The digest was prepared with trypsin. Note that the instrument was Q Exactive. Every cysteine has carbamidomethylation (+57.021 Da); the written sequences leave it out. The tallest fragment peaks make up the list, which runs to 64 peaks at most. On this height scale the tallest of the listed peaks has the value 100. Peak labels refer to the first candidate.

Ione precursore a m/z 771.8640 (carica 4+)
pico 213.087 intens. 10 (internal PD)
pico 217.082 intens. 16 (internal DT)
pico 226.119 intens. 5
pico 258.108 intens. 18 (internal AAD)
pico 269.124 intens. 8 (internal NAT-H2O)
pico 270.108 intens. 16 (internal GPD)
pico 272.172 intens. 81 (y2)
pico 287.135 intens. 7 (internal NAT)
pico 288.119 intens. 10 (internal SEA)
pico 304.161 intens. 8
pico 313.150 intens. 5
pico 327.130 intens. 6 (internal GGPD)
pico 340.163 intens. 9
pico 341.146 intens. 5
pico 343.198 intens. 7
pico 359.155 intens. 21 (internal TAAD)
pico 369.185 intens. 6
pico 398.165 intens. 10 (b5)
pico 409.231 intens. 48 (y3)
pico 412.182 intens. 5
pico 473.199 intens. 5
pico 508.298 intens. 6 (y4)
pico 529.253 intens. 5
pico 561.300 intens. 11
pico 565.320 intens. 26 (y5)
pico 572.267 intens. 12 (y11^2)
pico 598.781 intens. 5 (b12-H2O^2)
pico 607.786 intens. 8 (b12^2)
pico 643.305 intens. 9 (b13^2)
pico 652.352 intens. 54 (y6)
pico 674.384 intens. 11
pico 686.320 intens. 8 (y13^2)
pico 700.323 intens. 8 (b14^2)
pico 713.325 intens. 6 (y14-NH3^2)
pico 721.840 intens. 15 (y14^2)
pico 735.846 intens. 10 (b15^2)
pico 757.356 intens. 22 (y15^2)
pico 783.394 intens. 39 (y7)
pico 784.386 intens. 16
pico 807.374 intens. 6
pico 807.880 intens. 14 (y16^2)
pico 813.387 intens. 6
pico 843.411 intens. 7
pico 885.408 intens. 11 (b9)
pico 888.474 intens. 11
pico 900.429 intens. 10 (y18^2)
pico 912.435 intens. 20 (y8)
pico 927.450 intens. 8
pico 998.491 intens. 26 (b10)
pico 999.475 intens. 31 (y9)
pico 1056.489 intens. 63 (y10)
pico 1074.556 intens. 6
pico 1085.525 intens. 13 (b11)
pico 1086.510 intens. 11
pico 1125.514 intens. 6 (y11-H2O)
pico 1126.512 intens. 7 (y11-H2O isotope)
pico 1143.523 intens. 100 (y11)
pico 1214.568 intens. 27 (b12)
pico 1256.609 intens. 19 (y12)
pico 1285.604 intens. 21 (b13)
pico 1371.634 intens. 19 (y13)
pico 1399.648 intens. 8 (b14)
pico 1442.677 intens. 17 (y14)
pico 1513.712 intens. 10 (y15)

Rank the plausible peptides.
AGGPDTERTLSEANATAADISGSEMSGVHPR (0.99)